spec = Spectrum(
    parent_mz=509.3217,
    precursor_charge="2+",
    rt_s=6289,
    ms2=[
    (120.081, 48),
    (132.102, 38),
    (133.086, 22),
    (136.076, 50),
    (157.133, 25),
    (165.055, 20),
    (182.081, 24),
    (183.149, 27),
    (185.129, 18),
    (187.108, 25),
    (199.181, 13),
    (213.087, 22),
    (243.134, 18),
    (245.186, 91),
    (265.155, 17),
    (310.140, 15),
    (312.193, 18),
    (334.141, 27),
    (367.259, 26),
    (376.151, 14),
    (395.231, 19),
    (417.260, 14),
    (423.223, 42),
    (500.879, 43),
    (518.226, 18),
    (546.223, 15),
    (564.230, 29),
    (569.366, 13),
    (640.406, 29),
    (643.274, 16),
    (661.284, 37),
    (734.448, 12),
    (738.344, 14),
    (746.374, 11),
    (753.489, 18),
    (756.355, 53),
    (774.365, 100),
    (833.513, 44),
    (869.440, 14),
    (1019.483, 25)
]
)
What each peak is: y2+ +FV (265.16), y6+ (734.45), y7+ +V (833.51), y7++ (417.26), b2+ +LA (185.13), b6+ (640.41), b7+ +I (753.49), b6-NH3++ (312.19), a2+ (157.13), F immonium (120.08)
ID: LAVDKIIFV
Estimated confidence: 99%
Alternative assignments: n/a
Theoretical neutral mass: 1016.6270 Da
Observed mass: 1016.629 Da
Order taken from the database: L1-A2, D4-I6, F8-V9

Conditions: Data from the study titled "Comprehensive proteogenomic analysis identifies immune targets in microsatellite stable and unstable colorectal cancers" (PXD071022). The biological material was derived from Homo sapiens. Sample details: material: primary tumor tissue (colon); clinical group: colorectal adenocarcinoma; extract: HLA class I peptides (W6/32 immunoprecipitation). These peptides were analyzed without prior protease digestion. Data acquired on Orbitrap Ascend.